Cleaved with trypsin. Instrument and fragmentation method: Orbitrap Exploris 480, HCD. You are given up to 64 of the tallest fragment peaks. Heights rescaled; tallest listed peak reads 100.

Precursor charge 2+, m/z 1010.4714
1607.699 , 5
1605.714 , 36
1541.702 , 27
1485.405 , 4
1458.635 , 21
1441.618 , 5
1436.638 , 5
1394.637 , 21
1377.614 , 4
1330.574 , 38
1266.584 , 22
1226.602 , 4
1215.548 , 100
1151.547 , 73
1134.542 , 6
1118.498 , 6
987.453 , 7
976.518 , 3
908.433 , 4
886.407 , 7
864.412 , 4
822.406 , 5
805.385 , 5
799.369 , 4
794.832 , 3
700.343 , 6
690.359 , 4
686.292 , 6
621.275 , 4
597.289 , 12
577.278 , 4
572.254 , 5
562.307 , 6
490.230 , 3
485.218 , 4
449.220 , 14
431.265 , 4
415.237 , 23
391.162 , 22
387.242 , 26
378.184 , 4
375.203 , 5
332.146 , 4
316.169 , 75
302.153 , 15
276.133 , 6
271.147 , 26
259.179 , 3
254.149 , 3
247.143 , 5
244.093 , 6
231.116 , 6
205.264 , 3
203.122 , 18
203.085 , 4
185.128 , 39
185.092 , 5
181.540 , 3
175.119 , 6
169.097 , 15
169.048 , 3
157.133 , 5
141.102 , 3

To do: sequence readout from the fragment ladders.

Precursor: m/z 1010.4714; charge: 2+; neutral mass: 2018.928 Da.

y series (read from the C-terminus; start 19.018, water plus a proton):
y1 175.119: +156.101 = R
y3 485.218: +310.099 = possibly M(+15.99) + Y
y4 572.254: +87.036 = S
y5 686.292: +114.038 = N
y6 799.369: +113.077 = L/I
y7 886.407: +87.038 = S
y8 987.453: +101.046 = T
y9 1118.498: +131.045 = M
y10 1215.548: +97.050 = P
y11 1330.574: +115.026 = D
y12 1458.635: +128.061 = Q
y13 1605.714: +147.079 = F
Delta (MH+ - last y): 414.22 = a gap (residues unknown)

b series, reading in from the N-terminus, initial value a proton (1.007):
b2 185.128: +184.121 = possibly A + L/I
b3 316.169: +131.041 = M
b4 415.237: +99.068 = V
b5 562.307: +147.070 = F
b6 690.359: +128.052 = Q
b7 805.385: +115.026 = D
b(n) 1134.542: +329.157 = a gap (residues unknown)

From these steps alone: {184.121}MVFQDPMTSLNS{310.099}R. L is written for L/I.

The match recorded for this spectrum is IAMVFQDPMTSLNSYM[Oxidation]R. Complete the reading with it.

IA accounts for the 184.121 gap (calc. 184.121).
YM[Oxidation] accounts for the 310.099 gap (calc. 310.099).
The whole peptide comes to 2018.926 Da, against 2018.928 measured.

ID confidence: near certain
Ion assignments: 157.133 = a2, 175.119 = y1, 185.128 = b2, 203.085 = int. AM, 203.122 = int. MV-CO, 231.116 = int. MV, 244.093 = int. QD, 247.143 = int. VF, 276.133 = int. FQ, 302.153 = int. AMV, 316.169 = b3, 375.203 = int. VFQ, 378.184 = int. MVF, 387.242 = a4, 391.162 = int. FQD, 415.237 = b4, 449.220 = int. AMVF, 485.218 = y3, 490.230 = int. VFQD, 562.307 = b5, 572.254 = y4, 686.292 = y5, 690.359 = b6, 799.369 = y6, 805.385 = b7, 822.406 = y7-CH4SO, 886.407 = y7, 987.453 = y8, 1118.498 = y9, 1134.542 = b10, 1151.547 = y10-CH4SO, 1215.548 = y10, 1266.584 = y11-CH4SO, 1330.574 = y11, 1394.637 = y12-CH4SO, 1441.618 = y12-NH3, 1458.635 = y12, 1541.702 = y13-CH4SO, 1605.714 = y13